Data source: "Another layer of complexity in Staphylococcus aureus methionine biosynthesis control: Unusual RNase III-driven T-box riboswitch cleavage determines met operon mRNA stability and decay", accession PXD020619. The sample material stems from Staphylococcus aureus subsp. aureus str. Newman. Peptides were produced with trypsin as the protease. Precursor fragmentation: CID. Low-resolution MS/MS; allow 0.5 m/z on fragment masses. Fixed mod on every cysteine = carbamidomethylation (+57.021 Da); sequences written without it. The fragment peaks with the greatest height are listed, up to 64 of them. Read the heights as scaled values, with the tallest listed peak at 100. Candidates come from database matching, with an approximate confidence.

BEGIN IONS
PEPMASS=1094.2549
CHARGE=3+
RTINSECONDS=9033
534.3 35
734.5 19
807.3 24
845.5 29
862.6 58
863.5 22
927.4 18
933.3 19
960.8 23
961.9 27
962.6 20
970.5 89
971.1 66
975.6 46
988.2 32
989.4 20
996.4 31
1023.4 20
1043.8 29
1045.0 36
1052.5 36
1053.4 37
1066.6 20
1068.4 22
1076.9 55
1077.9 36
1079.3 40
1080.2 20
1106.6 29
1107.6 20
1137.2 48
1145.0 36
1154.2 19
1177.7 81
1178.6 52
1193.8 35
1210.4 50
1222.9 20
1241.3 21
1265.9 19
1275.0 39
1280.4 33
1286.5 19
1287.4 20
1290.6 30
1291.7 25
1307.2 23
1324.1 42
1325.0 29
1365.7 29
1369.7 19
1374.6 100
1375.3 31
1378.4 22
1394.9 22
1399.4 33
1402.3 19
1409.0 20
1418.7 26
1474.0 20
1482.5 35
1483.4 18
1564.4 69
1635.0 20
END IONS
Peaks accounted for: 534.3: y4, 734.5: y6, 845.5: y7-NH3, 862.6: y7, 863.5: y7 13C, 960.8: b19^2, 975.6: y8, 996.4: b20^2, 1043.8: b21-H2O^2, 1052.5: b21^2, 1079.3: b22-H2O^2, 1106.6: y9, 1107.6: y9 13C, 1177.7: y10, 1178.6: y10 13C, 1210.4: b24^2, 1290.6: y11, 1291.7: y11 13C, 1324.1: b26^2, 1374.6: b27^2, 1409.0: b28-H2O^2, 1482.5: b29^2, 1635.0: y15
Match: NK[+8.0142]SPLLLGVGEGFNVIASDALAMLQVTSEYK[+8.0142]
Confidence: 90%
Alternatives: none
Formula: C134[13C]12H238N32[15N]4O46S; Theoretical neutral mass: 3279.7396 Da; Precursor mass error: +1.0 ppm; Intensity explained: 42%; Bond coverage: 11 of 30; Taxon: Staphylococcus aureus